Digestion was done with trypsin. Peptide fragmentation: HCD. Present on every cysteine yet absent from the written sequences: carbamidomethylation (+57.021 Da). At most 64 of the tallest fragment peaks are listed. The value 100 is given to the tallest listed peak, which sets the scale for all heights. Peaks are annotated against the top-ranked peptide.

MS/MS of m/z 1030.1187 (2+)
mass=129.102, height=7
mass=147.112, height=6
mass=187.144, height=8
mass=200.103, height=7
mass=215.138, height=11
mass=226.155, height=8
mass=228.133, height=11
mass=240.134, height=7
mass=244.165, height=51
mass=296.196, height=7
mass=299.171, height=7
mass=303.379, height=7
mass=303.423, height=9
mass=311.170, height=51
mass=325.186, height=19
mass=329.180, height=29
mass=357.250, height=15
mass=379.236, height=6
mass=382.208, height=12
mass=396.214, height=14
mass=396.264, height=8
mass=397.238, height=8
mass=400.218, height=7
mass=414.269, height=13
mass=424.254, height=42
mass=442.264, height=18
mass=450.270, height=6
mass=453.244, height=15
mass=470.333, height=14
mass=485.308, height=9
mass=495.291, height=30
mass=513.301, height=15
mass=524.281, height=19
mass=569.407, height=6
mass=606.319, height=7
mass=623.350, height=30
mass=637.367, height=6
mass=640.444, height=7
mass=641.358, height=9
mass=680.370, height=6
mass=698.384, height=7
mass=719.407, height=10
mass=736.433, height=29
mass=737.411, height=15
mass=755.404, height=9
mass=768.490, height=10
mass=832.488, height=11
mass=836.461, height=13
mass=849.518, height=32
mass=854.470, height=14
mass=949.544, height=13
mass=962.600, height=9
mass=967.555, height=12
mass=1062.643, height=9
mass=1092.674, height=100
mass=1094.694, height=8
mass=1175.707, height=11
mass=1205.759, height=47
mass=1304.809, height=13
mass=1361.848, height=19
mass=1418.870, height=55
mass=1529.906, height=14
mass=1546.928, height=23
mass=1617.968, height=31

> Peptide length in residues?
21 residues long.

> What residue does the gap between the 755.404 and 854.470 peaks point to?
A gap of 99.066 fits valine (V), residue mass 99.068.

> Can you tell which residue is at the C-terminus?
Residue: lysine (K).

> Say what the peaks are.
147.112 -> y1 +K | 244.165 -> y2 +P | 357.250 -> y3 +L | 470.333 -> y4 +L | 569.407 -> y5 +V | 640.444 -> y6 +A | 768.490 -> y7 +Q | 1092.674 -> y10 +PNI | 1205.759 -> y11 +L | 1361.848 -> y13 +GV | 1418.870 -> y14 +G | 1546.928 -> y15 +Q | 1617.968 -> y16 +A | 228.133 -> b3 +AGV | 329.180 -> b4 +T | 442.264 -> b5 +I | 513.301 -> b6 +A | 641.358 -> b7 +Q | 698.384 -> b8 +G | 755.404 -> b9 +G | 854.470 -> b10 +V | 967.555 -> b11 +L | 129.102 -> y1-18 | 226.155 -> y2-18 | 1529.906 -> y15-17 | 311.170 -> b4-18 | 424.254 -> b5-18 | 495.291 -> b6-18 | 623.350 -> b7-18 | 680.370 -> b8-18 | 836.461 -> b10-18 | 949.544 -> b11-18 | 414.269 -> a5 | 485.308 -> a6 | 187.144 -> internal TI-28 | 200.103 -> internal AQ | 215.138 -> internal TI | 299.171 -> internal QAV | 325.186 -> internal LPN | 453.244 -> internal PNIQ | 524.281 -> internal PNIQA

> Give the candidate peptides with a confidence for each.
{"AGVTIAQGGVLPNIQAVLLPK": "99%"}

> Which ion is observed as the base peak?
At m/z 1092.674: y10, corresponding to the last 10 residues (PNIQAVLLPK), charge 1+.

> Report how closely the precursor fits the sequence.
m/z calculated: 1030.1173. Resulting error: +1.3 ppm.

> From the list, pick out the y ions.
y1, y2, y3, y4, y5, y6, y7, y10, y11, y13, y14, y15 and y16.